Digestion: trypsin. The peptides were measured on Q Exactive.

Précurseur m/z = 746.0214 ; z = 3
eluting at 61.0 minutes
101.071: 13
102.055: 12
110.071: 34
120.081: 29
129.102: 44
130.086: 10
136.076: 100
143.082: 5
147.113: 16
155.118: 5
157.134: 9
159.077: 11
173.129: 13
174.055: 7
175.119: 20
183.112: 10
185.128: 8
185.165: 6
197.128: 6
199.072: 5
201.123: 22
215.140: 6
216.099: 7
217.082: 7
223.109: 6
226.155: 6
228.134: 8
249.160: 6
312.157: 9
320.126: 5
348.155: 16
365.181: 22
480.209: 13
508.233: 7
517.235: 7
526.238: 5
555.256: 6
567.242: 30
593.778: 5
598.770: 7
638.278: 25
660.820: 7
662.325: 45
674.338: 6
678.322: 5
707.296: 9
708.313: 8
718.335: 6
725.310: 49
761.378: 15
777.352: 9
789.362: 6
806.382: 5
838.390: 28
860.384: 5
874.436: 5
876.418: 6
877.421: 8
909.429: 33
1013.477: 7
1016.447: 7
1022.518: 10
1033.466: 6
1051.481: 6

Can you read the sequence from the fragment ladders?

At charge 3+, a precursor m/z of 746.0214 gives a neutral mass of 2235.042 Da.

y series (read from the C-terminus; start 19.018, water plus a proton):
y1 147.113: +128.095 = K
y? 365.181: +218.068 = possibly A + M(+15.99), or M + S (order not shown)
y? 480.209: +115.028 = D
y? 567.242: +87.033 = S
y? 638.278: +71.036 = A
y? 725.310: +87.032 = S
y? 838.390: +113.080 = L/I
y? 909.429: +71.039 = A
y? 1022.518: +113.089 = L/I
MH+ minus the last y ion: 1213.53 = an unassigned stretch

Starting from a proton (1.007), the b series reads from the N-terminus:
b2 216.099: +215.092 = possibly N + T, or Q + S (order not shown)
b? 806.382: +590.283 = an unassigned stretch
b? 877.421: +71.039 = A
b? 1051.481: +174.060 = possibly A + C, or S + S (order not shown)

Between the cleavages of b 1051.481 and y 1022.518, by the precursor mass: 163.06 = Y

That gives <215.092><590.283>A<174.060>YLALSASD<218.068>K; these steps do not settle the rest. I and L are not distinguished.

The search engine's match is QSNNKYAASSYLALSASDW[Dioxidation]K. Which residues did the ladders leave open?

QS accounts for the 215.092 gap (calc. 215.091).
NNKYA accounts for the 590.283 gap (calc. 590.281).
SS accounts for the 174.060 gap (calc. 174.064).
W[Dioxidation] accounts for the 218.068 gap (calc. 218.069).
The whole peptide comes to 2235.044 Da, against 2235.042 measured.

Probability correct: 90%
Peak labels: 147.113 is y1 | 365.181 is y2 | 480.209 is y3 | 567.242 is y4 | 638.278 is y5 | 725.310 is y6 | 838.390 is y7 | 909.429 is y8 | 1022.518 is y9 | 216.099 is b2 | 806.382 is b7 | 877.421 is b8 | 1051.481 is b10 | 526.238 is b10++ | 129.102 is y1-H2O | 130.086 is y1-NH3 | 348.155 is y2-NH3 | 707.296 is y6-H2O | 199.072 is b2-NH3 | 555.256 is b5-NH3 | 789.362 is b7-NH3 | 860.384 is b8-NH3 | 1033.466 is b10-H2O | 517.235 is b10-H2O++ | 598.770 is b11-H2O++ | 101.071 is a1 | 143.082 is internal-AA | 157.134 is internal-LA-CO | 159.077 is internal-AS | 173.129 is internal-LS-CO | 183.112 is internal-LS-H2O | 185.128 is internal-LA | 201.123 is internal-LS | 136.076 is imm(Y)